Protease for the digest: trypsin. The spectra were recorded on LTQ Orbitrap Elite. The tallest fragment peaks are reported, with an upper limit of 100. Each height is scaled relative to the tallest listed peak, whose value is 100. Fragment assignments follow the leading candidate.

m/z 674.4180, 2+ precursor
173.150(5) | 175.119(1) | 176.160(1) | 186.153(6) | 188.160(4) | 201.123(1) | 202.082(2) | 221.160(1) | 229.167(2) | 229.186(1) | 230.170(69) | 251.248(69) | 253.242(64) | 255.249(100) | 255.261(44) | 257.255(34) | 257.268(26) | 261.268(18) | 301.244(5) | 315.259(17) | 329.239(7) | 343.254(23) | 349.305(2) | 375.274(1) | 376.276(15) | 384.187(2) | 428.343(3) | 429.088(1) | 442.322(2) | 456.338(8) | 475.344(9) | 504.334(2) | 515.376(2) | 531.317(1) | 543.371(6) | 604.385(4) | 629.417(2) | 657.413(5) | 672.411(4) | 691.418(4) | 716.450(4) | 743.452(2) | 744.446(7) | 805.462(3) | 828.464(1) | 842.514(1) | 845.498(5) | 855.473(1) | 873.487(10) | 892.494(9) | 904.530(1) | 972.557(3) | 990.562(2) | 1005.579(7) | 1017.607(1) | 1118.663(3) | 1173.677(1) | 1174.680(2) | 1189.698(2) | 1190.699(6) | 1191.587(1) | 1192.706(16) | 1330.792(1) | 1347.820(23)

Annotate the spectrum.
376.276: y1 +K(tmt), 475.344: y2 +V, 604.385: y3 +E, 691.418: y4 +S, 805.462: y5 +N, 892.494: y6 +S, 1005.579: y7 +L, 343.254: b1 +(tmt)-L, 456.338: b2 +L, 543.371: b3 +S, 657.413: b4 +N, 744.446: b5 +S, 873.487: b6 +E, 972.557: b7 +V, 855.473: b6-H2O, 315.259: a1, 428.343: a2, 515.376: a3, 629.417: a4, 716.450: a5, 845.498: a6, 1347.820: prec, 230.170: cleaved tag

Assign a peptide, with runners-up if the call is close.
#1 (tmt)-LLSNSEVK(tmt) [firm, 99%]

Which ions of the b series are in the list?
b1, b2, b3, b4, b5, b6 and b7.